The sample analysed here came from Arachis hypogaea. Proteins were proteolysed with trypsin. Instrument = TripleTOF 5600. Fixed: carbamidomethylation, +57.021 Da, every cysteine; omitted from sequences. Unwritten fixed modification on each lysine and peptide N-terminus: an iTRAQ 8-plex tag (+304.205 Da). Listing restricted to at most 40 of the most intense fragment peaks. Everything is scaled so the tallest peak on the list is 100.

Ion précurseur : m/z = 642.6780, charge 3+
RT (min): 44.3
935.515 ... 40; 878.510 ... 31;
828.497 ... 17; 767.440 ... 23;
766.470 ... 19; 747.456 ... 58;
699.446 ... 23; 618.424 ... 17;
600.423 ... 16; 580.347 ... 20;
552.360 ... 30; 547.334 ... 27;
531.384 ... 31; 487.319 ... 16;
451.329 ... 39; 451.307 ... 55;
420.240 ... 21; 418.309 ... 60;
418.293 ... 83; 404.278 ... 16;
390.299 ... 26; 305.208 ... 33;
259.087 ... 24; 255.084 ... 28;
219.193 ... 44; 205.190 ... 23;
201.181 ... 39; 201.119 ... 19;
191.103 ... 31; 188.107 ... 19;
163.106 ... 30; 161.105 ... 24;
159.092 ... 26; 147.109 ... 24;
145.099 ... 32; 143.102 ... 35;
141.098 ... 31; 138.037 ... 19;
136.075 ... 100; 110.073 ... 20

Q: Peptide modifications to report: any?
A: The answer is no.

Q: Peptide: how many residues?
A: A total of 11 residues.

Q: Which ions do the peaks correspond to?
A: Imm-Y (136.075) | a1 (390.299) | b1 (418.293) | b2 (531.384) | y2 (552.360) | b3 (618.424) | y3 (699.446) | b4 (747.456) | b5 (878.510) | b6 (935.515)

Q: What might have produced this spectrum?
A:
1) ILSEMGYEFTK (confident, 99%)

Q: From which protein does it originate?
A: Maf-like protein (Ahy_A03g010149, A0A445DLB3), residues 22 to 32; it is shared, with other genes numbering 3.

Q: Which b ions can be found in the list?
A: b1, b2, b3, b4, b5 and b6.

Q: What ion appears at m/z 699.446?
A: m/z 699.446 corresponds to y3, i.e. the last 3 residues (FTK), charge 1+.